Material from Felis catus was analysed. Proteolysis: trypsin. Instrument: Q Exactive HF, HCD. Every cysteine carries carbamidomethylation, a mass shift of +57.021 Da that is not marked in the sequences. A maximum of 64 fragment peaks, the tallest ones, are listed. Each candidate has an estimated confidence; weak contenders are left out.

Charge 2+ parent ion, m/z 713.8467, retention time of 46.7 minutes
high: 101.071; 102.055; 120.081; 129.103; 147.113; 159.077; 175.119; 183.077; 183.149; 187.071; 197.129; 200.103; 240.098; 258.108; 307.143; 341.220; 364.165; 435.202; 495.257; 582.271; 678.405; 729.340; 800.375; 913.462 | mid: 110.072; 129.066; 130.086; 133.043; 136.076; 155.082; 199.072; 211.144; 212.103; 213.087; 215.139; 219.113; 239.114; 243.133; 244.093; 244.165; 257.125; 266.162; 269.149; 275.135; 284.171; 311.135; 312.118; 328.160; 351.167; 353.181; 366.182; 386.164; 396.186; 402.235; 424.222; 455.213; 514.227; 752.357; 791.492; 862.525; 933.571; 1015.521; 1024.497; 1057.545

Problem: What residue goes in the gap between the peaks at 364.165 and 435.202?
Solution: The interval measures 71.037 and matches alanine (A), residue mass 71.037.

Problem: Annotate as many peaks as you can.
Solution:
imm. Q	101.071
imm. F	120.081
internal AG	129.066
y1-H2O	129.103
y1-NH3	130.086
imm. C(cam)	133.043
y1	147.113
a2	159.077
b2	187.071
internal AQ	200.103
internal AF	219.113
b3-H2O	240.098
internal QQ	257.125
b3	258.108
y2	307.143
internal AQQ	328.160
y3	364.165
internal AFF	366.182
b4	386.164
y4	435.202
b5	514.227
y5	582.271
y6	729.340
y7	800.375
y8	913.462
y9-NH3	1024.497

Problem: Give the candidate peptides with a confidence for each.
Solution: DAAQQIAFFAGCK
Conf.: confident
Alternatives: none

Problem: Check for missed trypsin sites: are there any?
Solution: Zero.

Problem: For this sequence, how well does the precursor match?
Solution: Theoretical m/z = 713.8428, thus error = +5.4 ppm.

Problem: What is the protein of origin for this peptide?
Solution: Carboxylic ester hydrolase (CES1, A0ABI7W0T3), residues 240 to 252; the same sequence is also encoded elsewhere (other genes: 1).